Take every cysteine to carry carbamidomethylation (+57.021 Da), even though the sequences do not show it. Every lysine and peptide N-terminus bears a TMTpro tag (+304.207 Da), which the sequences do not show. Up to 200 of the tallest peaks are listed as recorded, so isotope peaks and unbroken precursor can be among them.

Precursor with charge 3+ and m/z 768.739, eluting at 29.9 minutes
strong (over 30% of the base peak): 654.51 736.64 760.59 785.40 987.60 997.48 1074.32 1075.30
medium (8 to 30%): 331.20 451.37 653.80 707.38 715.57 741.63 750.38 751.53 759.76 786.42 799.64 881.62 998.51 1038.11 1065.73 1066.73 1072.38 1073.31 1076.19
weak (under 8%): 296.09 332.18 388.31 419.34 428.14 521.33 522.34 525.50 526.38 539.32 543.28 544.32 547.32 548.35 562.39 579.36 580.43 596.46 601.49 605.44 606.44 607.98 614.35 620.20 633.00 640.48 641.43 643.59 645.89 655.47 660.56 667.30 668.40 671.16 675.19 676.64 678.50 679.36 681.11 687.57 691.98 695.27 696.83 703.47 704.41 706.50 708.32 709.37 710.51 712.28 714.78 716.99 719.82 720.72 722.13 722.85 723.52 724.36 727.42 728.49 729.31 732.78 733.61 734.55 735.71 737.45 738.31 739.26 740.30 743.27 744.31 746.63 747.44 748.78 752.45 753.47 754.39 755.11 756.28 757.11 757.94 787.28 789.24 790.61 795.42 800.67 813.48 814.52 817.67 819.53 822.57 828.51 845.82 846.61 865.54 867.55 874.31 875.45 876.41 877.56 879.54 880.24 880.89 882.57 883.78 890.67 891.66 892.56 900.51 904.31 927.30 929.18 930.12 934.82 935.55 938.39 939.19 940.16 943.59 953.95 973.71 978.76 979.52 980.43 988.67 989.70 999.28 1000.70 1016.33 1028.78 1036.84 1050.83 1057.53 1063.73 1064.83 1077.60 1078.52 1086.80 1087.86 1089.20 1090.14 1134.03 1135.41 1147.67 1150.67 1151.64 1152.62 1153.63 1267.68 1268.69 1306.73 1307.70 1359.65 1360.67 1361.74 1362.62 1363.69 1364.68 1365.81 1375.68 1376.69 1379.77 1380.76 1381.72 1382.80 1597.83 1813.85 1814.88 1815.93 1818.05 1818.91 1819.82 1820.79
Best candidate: NQCPAKPDGGGAPN[Deamidated]GVR (near certain, 99%)
Chemical formula: C84[13C]14H160N26[15N]4O31S | Bond coverage: 10 of 16 | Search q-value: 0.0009 | Protein: Sphingosine-1-phosphate phosphatase 1 (SGPP1, Q9BX95)
Fragment assignments:
- y3, 331.20
- b1, 419.34
- y5, 543.28
- y5 iso1, 544.32
- b2, 547.32
- b2 iso1, 548.35
- b6^2, 654.51
- a3, 679.36
- b3, 707.38
- b3 iso1, 708.32
- y12^2, 715.57
- y8, 728.49
- y8 iso1, 729.31
- b8^2, 760.59
- y9, 785.40
- y14^2, 799.64
- b5, 875.45
- b5 iso1, 876.41
- y15^2, 879.54
- b12^2, 881.62
- b14^2, 987.60
- y11, 997.48
- y11 iso1, 998.51
- b16^2, 1065.73
- b6, 1307.70

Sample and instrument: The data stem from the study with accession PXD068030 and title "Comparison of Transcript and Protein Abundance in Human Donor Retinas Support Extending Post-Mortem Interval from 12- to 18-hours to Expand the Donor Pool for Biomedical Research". The sample was taken from Homo sapiens. Sample details: material: retina (macular punch inferior to fovea); mixed in multiplex: post-mortem interval 12 h and 18 h, 7 donors; fraction: high pH fraction 22% acetonitrile. The proteins had been digested by trypsin. For these measurements the instrument was Orbitrap Eclipse and fragmentation was done by CID. MS2 resolution: low (0.5 m/z tolerance).